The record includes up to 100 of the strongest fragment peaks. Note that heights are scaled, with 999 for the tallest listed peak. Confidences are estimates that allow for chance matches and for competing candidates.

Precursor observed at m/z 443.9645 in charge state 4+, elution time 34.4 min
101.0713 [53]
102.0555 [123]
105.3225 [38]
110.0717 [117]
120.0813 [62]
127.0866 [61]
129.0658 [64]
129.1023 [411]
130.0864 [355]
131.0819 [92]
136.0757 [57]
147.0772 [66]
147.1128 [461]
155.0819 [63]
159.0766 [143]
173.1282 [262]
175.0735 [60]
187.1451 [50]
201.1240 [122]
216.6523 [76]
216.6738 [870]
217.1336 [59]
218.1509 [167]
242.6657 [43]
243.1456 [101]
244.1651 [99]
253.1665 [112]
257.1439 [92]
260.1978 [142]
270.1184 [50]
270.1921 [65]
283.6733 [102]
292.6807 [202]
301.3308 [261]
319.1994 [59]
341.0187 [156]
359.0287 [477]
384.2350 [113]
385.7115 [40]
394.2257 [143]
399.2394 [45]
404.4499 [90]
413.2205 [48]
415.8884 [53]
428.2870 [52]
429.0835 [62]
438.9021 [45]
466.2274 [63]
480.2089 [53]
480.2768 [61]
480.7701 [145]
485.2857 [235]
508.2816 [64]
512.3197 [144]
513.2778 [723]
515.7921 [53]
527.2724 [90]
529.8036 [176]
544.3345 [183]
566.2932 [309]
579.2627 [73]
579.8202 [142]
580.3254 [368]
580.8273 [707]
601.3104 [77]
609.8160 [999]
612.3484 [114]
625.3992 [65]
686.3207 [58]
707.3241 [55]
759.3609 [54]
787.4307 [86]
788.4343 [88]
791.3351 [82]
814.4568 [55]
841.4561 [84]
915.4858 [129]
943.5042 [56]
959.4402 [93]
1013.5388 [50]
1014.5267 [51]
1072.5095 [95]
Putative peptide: TGPFCVDHEPGRAGTTK
Posterior probability: 90%
Modified residues: none | Mass error: -1.3 ppm | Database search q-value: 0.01 | Protein match: E3 ubiquitin-protein ligase UBR1 (Ubr1, O70481) | Position in protein: 159-175 | Protein's organism: Mus musculus | Measured neutral mass: 1771.829 Da | Residues whose order the peaks leave open: T1-G2, F4-D7, H8-E9, P10-T16
Annotated peaks: imm. E = 102.0555, imm. H = 110.0717, imm. F = 120.0813, y1-H2O = 129.1023, y1-NH3 = 130.0864, a2 = 131.0819, y1 = 147.1128, b2 = 159.0766, y8-NH3^2 = 385.7115, y8^2 = 394.2257, y15^4 = 404.4499, y10^2 = 527.2724, y14^2 = 759.3609, y8 = 787.4307, y8 isotope = 788.4343
Apparently also in the isolation window: LRNEVTVLRGENATAK, 4+, precursor 443.50. Ions: y2 = 218.1509, b2 = 270.1921, y3 = 319.1994, b3 = 384.2350, b4 = 513.2778, b5 = 612.3484

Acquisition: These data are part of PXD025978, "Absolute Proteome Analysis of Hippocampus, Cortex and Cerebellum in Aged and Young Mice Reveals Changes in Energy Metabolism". Biological source: Mus musculus. Conditions of this sample: strain: C57BL/10J; extract: SDS lysate, MED FASP LysC and trypsin digest. Proteolysis: trypsin. Fragmentation by HCD; spectra measured on Q Exactive HF.